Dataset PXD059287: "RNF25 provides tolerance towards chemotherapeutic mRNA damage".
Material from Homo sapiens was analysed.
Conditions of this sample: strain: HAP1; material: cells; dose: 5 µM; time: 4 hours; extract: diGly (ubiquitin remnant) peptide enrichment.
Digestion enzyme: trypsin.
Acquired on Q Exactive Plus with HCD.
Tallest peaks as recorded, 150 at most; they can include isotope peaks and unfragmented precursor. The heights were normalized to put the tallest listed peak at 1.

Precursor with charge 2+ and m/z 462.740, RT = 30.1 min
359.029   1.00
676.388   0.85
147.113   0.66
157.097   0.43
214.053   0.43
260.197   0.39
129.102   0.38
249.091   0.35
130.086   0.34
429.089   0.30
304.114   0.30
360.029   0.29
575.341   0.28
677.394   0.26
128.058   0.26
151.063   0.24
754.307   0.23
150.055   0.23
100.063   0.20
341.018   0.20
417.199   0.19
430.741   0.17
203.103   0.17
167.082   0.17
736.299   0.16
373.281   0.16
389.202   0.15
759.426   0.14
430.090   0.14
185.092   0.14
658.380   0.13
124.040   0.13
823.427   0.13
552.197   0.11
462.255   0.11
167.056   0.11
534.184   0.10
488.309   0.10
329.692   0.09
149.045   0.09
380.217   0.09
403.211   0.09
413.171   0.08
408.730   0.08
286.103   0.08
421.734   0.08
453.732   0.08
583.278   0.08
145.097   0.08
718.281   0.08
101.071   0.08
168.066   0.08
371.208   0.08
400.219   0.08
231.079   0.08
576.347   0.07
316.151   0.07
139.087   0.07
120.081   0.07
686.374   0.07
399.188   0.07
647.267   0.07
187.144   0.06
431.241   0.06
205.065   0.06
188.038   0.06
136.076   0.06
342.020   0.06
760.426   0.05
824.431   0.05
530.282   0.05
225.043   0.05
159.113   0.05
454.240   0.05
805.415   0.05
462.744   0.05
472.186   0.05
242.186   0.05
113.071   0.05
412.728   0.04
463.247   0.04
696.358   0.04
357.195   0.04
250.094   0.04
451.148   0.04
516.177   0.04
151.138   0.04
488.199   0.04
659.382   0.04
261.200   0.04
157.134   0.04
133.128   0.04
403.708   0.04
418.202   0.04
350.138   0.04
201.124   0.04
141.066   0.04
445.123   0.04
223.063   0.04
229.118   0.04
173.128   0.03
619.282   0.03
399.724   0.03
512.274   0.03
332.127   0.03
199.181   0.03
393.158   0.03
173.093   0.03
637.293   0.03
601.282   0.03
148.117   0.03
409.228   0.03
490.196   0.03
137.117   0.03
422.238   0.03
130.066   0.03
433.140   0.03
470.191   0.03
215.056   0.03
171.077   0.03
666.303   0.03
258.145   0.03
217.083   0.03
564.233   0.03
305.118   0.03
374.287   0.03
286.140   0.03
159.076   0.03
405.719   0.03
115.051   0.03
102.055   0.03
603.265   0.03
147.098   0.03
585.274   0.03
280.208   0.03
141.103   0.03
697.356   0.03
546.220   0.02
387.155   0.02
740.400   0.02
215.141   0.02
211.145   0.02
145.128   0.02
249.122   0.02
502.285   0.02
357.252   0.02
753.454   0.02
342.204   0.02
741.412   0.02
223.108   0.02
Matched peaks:
- y1-H2O, 129.102
- y1-NH3, 130.086
- y1, 147.113
- y1 iso1, 148.117
- b2-CH4SO, 185.092
- b2-H2O, 231.079
- y2-H2O, 242.186
- b2, 249.091
- b2 iso1, 250.094
- y2, 260.197
- y2 iso1, 261.200
- internal TSD-H2O, 286.103
- b3-CH4SO, 286.140
- internal TSD, 304.114
- internal TSD iso1, 305.118
- internal SDI, 316.151
- y6-H2O²⁺, 329.692
- b3-H2O, 332.127
- internal DIL, 342.204
- b3, 350.138
- y3, 373.281
- y3 iso1, 374.287
- y7-H2O²⁺, 403.211
- internal TSDI, 417.199
- internal TSDI iso1, 418.202
- parent-CH4SO²⁺, 430.741
- parent-CH4SO²⁺ iso1, 431.241
- internal M(+15.99)TSD, 451.148
- parent-H2O²⁺, 453.732
- b5-CH4SO, 488.199
- y4, 488.309
- b5-H2O, 534.184
- b5, 552.197
- y5, 575.341
- y5 iso1, 576.347
- b6-CH4SO, 601.282
- b6-H2O, 647.267
- y6-H2O, 658.380
- y6-H2O iso1, 659.382
- y6, 676.388
- y6 iso1, 677.394
- y7-CH4SO, 759.426
- y7-CH4SO iso1, 760.426
- y7-H2O, 805.415
- y7, 823.427
- y7 iso1, 824.431
Plausible peptides:
1) TM(+15.99)TSDILK, 99%
PTMs: oxidation on M2 | Molecular formula: C38H69N9O15S | Calculated monoisotopic mass: 923.4634 Da | Organism: Homo sapiens